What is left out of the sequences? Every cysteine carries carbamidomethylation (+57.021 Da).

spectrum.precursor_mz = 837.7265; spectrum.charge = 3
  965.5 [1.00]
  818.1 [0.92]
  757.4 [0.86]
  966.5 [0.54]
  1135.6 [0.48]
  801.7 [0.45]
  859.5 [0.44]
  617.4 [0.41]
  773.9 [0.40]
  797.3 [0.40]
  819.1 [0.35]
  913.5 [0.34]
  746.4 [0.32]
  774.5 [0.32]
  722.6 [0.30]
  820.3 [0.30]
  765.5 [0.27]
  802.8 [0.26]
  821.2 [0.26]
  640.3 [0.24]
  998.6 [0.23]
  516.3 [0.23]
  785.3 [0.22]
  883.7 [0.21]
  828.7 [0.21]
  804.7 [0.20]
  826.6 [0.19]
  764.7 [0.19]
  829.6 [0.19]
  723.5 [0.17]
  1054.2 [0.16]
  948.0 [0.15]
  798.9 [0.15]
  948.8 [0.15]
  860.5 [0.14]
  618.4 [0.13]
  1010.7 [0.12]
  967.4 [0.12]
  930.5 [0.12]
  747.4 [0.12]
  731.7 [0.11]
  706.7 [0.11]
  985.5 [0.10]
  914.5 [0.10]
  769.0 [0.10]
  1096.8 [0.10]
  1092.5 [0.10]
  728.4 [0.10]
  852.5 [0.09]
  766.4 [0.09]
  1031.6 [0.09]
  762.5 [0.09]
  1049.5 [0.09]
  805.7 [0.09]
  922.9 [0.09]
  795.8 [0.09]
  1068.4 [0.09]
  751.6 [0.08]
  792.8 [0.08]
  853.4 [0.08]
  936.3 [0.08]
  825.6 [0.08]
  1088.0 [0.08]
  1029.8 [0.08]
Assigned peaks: y5 516.3 | y6 +T 617.4 | y7 +E 746.4 | y8 +L 859.5 | y14++ 773.9 | b5 640.3 | b7 +PD 852.5 | b8 +L 965.5 | b15++ 883.7 | b16++ +E 948.0 | b17++ +T 998.6 | y7-H2O 728.4 | y6 M+1 618.4 | y7 M+1 747.4 | y8 M+1 860.5 | b8 M+1 966.5
Proposed peptide: [Gln->pyro-Glu]-QREENPDLPETCTVLETPQGSK, probable
PTMs: cyclisation to pyroglutamate on the N-terminus | Calculated mass: 2510.1595 Da | Mass error: -0.7 ppm | Cleavages seen: 7 of 21 | Residues the ladder does not order: Q1-N5, P6-D7, P9-V14, P18-K22

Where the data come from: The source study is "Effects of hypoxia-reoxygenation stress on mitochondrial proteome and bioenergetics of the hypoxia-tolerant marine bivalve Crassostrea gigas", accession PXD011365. Derived from Magallana gigas. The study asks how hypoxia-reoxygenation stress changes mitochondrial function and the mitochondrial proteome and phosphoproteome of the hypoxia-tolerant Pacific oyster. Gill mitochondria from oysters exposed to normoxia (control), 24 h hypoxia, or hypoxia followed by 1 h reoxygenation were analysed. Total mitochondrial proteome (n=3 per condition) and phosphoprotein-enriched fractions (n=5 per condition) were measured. Digest: trypsin. How were the ions fragmented? By CID. Fragment masses are of low resolution, good to about 0.5 m/z.